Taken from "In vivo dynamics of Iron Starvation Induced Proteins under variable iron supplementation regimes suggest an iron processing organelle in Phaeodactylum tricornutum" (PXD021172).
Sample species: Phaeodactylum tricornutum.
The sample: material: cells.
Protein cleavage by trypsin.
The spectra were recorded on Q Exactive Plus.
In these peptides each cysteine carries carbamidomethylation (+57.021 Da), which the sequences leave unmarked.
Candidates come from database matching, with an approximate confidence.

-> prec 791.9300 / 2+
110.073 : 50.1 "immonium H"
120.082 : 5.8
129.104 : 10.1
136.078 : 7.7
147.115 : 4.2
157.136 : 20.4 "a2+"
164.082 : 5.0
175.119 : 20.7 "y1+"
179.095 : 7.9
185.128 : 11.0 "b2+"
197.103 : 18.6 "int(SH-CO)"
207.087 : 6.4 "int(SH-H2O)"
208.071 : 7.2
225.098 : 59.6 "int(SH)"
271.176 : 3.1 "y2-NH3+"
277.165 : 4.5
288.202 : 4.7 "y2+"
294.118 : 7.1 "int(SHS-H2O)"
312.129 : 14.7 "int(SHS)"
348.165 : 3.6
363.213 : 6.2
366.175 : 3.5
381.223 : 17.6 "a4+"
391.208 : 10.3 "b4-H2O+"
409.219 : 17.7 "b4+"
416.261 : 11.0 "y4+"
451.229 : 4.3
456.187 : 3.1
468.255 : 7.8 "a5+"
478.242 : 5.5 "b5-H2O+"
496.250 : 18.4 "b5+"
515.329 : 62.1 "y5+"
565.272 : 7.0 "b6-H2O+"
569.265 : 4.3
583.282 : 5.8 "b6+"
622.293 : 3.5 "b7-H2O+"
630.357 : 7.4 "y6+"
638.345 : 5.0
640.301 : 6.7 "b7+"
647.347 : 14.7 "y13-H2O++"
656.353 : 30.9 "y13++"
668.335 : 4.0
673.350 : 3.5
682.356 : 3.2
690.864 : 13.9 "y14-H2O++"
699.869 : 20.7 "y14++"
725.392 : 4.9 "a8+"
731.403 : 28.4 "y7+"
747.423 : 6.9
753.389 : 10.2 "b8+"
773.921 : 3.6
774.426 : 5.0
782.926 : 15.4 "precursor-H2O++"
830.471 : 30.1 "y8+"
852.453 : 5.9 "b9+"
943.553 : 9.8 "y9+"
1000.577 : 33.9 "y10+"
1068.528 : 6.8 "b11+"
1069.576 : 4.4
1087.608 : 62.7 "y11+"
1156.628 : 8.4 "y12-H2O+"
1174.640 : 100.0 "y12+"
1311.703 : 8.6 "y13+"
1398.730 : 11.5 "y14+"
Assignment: AISHSSGLVTDVGALR (confidence 99%)
Mods: none
Molecular formula: C67H115N21O23
Calculated monoisotopic mass: 1581.8475 Da
Explained intensity: 88%
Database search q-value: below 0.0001
From protein: Acetyl-coa carboxylase (ACC1, B7G7S4)
Position in protein: 1227-1242
Order taken from the database: A1-I2, G13-A14